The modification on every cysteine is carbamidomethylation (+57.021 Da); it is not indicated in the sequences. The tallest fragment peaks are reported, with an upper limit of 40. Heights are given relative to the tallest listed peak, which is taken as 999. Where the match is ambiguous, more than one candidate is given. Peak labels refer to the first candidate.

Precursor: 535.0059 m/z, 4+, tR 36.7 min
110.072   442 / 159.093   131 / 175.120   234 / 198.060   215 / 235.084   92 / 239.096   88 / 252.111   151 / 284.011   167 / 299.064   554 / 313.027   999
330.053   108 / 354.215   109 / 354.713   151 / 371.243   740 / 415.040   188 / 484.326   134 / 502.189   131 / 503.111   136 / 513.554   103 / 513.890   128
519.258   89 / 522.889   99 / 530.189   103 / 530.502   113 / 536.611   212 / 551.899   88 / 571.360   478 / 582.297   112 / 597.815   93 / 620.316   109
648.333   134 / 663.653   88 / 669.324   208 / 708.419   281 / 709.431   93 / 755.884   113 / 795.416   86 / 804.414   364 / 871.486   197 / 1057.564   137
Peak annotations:
mz,ion
175.12,y1 +R
371.24,y3 +PV
484.33,y4 +L
571.36,y5 +S
708.42,y6 +H
354.71,y6^2
871.49,y7 +Y
1057.56,y8 +W
597.82,y9^2 +H
648.33,y10^2 +T
755.88,y12^2 +TN
804.41,y13^2 +P
536.61,y13^3
582.30,y14^3 +H
620.32,y15^3 +N
530.19,b4
522.89,b12^3
551.90,b13^3 +S
354.22,y3-17
530.50,precursor-18^4
252.11,internal-NH
110.07,immonium H
159.09,immonium W
Top hit: M[+15.9949]MNHPTNTHWYHSLPVR
Estimated confidence: 55%
Alternative assignments: MM[+15.9949]NHPTNTHWYHSLPVR, probability 45%
Protein: DNA oxidative demethylase ALKBH2 (ALKBH2, Q6NS38) | Location: 225-241 | Organism: Homo sapiens

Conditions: Biological source: Homo sapiens. Peptide fragmentation: HCD.